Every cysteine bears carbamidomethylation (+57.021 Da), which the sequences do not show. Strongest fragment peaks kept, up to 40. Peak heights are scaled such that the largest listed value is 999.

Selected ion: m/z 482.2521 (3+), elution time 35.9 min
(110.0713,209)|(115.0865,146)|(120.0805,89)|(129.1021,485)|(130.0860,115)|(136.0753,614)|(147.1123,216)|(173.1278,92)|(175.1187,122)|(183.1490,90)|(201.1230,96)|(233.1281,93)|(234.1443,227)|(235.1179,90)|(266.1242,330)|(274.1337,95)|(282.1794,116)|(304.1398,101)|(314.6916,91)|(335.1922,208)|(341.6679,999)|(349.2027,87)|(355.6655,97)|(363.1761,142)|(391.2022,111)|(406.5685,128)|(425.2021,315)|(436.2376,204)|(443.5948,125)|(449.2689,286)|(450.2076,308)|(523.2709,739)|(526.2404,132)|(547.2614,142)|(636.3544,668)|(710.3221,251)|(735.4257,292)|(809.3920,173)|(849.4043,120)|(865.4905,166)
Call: SPHQPYVLSTTSK
Assignment confidence: 0.99
PTMs: none
Intensity explained: 66%
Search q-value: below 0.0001
Protein: NECAP PHear domain-containing protein (AXG93_4225s1270, A0A176WTF1)
Location: 225-237
Taxon: Marchantia polymorpha
Measured neutral mass: 1443.734 Da
Order taken from the database: S1-Q4
Interpreted peaks: 110.07 -> H immonium, 129.10 -> y(1)-H2O, 130.09 -> y(1)-NH3, 136.08 -> Y immonium, 147.11 -> y(1), 173.13 -> LS-CO internal, 201.12 -> LS internal, 234.14 -> y(2), 235.12 -> PH internal, 266.12 -> HQ internal, 274.13 -> b(5)²⁺, 304.14 -> b(3)-H2O, 335.19 -> y(3), 355.67 -> b(6)²⁺, 363.18 -> PHQ internal, 436.24 -> y(4), 450.21 -> b(4), 523.27 -> y(5), 526.24 -> HQPY internal, 547.26 -> b(5), 636.35 -> y(6), 710.32 -> b(6), 735.43 -> y(7), 809.39 -> b(7)

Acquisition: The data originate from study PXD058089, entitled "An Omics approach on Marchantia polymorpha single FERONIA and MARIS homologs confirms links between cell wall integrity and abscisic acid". The sample was obtained from Marchantia polymorpha. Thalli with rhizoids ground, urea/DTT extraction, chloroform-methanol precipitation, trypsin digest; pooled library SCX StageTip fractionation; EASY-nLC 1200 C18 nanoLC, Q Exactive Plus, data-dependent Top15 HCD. Sample details: run type: fraction series; material: thallus with rhizoids; pooled conditions: Tak-1, Tak-2, Mpfer-1, Mpmri-1; extract: strong cation exchange fractionation; fraction: SCX fraction 8. Protein cleavage by trypsin. The instrument was Q Exactive Plus, and the fragmentation method was HCD.